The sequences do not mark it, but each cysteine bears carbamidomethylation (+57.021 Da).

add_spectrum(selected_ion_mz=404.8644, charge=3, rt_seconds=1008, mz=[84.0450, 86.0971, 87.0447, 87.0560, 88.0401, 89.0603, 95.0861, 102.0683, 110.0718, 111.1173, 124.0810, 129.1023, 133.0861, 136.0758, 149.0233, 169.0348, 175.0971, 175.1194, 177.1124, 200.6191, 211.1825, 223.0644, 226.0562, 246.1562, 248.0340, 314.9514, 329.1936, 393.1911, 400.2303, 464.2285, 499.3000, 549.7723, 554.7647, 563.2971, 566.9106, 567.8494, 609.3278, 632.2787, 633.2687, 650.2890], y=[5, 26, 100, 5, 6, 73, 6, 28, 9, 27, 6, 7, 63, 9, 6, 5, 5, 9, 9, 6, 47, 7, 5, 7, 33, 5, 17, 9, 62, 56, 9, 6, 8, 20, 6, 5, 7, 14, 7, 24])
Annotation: 175.12 = y1 | 246.16 = y2 | 393.19 = y3 | 464.23 = y4 | 563.30 = y5 | 549.77 = y9²⁺ | 650.29 = b5 | 329.19 = y3-CH4SO | 400.23 = y4-CH4SO | 499.30 = y5-CH4SO | 632.28 = b5-H2O | 633.27 = b5-NH3 | 87.06 = a1 | 88.04 = imm D | 136.08 = imm Y
Call: NDRYTVAM[Oxidation]AR [0.99]
Modifications: oxidation on M8
Molecular formula: C49H81N17O17S
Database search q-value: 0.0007
Observed mass: 1211.571 Da

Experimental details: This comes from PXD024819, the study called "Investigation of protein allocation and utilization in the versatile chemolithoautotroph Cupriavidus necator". In terms of species, the sample is from Cupriavidus necator H16. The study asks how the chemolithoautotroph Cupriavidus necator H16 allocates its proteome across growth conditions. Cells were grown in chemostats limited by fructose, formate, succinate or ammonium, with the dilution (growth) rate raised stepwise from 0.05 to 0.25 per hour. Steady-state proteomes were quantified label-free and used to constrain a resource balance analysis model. Conditions of this sample: strain: H16 (DSM 428); genome: GCA_000009285.2; material: whole cells; setting: chemostat steady state; medium: minimal medium, ammonium limitation (fructose carbon source); dilution rate: 0.25 per hour. Digestion was done with trypsin. Spectra were acquired by HCD fragmentation; the instrument was Q Exactive HF.